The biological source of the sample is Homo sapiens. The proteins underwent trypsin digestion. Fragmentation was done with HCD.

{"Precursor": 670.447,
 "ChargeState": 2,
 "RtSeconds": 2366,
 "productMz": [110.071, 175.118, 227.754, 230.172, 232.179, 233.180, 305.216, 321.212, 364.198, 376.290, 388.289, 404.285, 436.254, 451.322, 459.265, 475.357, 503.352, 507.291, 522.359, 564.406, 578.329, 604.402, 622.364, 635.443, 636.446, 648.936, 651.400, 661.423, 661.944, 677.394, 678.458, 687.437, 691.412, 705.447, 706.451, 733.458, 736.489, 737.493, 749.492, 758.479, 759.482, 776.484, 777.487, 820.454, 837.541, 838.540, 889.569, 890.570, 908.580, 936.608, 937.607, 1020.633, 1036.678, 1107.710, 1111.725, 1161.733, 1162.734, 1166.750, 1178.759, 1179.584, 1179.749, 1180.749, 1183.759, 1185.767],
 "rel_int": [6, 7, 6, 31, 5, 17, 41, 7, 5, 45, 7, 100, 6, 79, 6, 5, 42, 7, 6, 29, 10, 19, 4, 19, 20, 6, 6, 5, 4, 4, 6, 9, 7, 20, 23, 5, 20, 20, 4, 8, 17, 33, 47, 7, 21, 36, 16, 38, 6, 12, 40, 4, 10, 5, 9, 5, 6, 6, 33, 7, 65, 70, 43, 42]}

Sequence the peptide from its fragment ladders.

Precursor neutral mass is 1338.879 Da (m/z 670.447, charge state 2+).

Here is the y series, read from the C-terminus and starting from water plus a proton (19.018):
y1 451.322: +432.304 = K(+304.21)
y2 564.406: +113.084 = L/I
y3 635.443: +71.037 = A
y4 736.489: +101.046 = T
y5 837.541: +101.052 = T
y6 936.608: +99.067 = V
Last y -> MH+ (whole peptide): 403.28 = V with the terminal +304.21

b ions read from the N-terminal end; the starting point is a proton (1.007):
b1 404.285: +403.278 = V with the terminal +304.21
b2 503.352: +99.067 = V
b3 604.402: +101.050 = T
b4 705.447: +101.045 = T
b5 776.484: +71.037 = A
b6 889.569: +113.085 = L/I
From the last b ion to the whole peptide (MH+ - H2O): 432.31 = K(+304.21)

[TMTpro]-VVTTAIK[TMTpro] is the matched peptide, and its calculated mass is 1338.873 Da. The ladders do not distinguish L from I.

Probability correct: 99%
Identified fragments: whole tag (305.216); a1 (376.290); b1 (404.285); y1 (451.322); a2 (475.357); b2 (503.352); y2 (564.406); b3 (604.402); y3 (635.443); b4-H2O (687.437); b4 (705.447); y4 (736.489); b5-H2O (758.479); b5 (776.484); y5 (837.541); b6 (889.569); y6 (936.608)